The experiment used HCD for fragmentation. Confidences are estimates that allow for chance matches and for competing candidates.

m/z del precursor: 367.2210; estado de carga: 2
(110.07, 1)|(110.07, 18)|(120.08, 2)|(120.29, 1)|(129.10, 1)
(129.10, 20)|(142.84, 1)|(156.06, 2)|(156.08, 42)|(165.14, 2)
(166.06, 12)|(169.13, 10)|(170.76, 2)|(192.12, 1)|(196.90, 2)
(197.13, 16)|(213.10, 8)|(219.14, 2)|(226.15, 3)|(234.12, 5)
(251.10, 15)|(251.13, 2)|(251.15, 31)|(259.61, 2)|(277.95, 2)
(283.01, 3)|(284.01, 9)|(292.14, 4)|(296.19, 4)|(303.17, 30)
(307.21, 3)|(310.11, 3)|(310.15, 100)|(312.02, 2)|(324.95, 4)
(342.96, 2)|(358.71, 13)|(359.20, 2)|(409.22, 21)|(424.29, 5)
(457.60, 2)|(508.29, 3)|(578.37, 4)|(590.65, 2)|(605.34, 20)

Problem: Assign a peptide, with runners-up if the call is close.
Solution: KPVVPGH (confidence 0.99)

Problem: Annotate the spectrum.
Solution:
y1+	156.08
y2+	213.10
y3+	310.15
y4+	409.22
y5+	508.29
y6+	605.34
y6++	303.17
b2+	226.15
b4+	424.29
b6+	578.37
y3-H2O+	292.14
b3-H2O+	307.21
prec-NH3++	358.71
PV-CO internal	169.13
PV internal	197.13
PVV internal	296.19
imm H	110.07

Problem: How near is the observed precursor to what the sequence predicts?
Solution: Using the theoretical m/z of 367.2214, one obtains an error of -1.1 ppm.

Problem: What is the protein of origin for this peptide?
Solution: Bis(5'-adenosyl)-triphosphatase (FHIT, P49789), residues 29 to 35.

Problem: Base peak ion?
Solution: The signal at m/z 310.15 is annotated y3+: the last 3 residues (PGH), charge 1+.

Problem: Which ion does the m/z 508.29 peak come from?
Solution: The ion at m/z 508.29 is y5+, corresponding to the last 5 residues (VVPGH), charge 1+.